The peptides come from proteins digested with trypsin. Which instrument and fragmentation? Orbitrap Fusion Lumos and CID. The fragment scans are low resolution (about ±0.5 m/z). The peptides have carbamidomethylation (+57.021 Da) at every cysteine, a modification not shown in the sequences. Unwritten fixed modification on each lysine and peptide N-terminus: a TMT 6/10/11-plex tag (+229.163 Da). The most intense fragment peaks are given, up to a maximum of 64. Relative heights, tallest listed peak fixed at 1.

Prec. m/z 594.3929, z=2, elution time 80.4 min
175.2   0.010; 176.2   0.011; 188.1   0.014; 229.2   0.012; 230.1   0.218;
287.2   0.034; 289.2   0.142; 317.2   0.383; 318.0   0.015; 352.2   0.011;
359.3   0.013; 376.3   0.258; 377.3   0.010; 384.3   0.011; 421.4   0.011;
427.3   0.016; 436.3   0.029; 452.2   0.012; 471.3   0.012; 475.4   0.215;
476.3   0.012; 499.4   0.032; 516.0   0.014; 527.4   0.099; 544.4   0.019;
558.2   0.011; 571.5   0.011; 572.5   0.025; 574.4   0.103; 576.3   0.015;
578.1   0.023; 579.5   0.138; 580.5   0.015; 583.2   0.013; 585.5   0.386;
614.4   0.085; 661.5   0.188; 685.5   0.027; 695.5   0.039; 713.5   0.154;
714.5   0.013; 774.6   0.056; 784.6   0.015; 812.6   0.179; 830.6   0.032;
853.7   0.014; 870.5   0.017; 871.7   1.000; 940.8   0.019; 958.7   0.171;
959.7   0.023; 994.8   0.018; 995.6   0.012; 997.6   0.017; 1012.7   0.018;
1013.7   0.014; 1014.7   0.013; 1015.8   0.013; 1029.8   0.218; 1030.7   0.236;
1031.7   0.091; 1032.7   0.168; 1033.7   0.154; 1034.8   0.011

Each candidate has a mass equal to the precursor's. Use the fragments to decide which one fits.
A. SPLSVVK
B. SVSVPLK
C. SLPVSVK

Option A.

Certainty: 0.99
Peaks accounted for:
  289.2 a1
  317.2 b1
  376.3 y1
  377.3 y1 isotope
  436.3 y6^2
  475.4 y2
  476.3 y2 isotope
  499.4 a3
  527.4 b3
  574.4 y3
  585.5 precursor-H2O^2
  614.4 b4
  661.5 y4
  685.5 a5
  695.5 b5-H2O
  713.5 b5
  714.5 b5 isotope
  774.6 y5
  812.6 b6
  871.7 y6